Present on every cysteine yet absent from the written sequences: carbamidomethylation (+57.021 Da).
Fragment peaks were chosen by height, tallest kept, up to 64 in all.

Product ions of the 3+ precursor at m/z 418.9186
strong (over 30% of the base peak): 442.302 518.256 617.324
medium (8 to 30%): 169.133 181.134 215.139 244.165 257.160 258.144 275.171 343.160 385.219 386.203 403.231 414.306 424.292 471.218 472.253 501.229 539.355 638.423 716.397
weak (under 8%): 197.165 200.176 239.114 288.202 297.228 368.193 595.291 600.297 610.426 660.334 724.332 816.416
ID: KVTLPVVDQQK [99%]
Modified residues: none | Precursor mass error: -0.3 ppm | Intensity explained: 83% | Bond coverage: 6 of 10 | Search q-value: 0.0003 | Protein's organism: Salmo salar | Precursor neutral mass: 1253.734 Da
Matched peaks:
  200.18 a2
  215.14 internal-TL
  257.16 y2-H2O
  258.14 y2-NH3
  275.17 y2
  343.16 internal-VDQ
  385.22 y3-H2O
  386.20 y3-NH3
  403.23 y3
  414.31 a4
  424.29 b4-H2O
  442.30 b4
  471.22 internal-VDQQ
  501.23 y4-NH3
  518.26 y4
  539.36 b5
  600.30 y5-NH3
  610.43 a6
  617.32 y5
  638.42 b6
  716.40 y6

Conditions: Sampled organism(s): Salmo salar. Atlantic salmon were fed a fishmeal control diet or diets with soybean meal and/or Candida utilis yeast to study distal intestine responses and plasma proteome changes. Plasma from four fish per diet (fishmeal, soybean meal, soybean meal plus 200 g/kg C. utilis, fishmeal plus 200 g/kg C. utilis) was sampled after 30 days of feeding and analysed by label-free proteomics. The sample: material: blood plasma. Proteins were subjected to digestion with trypsin. Recorded on Q Exactive.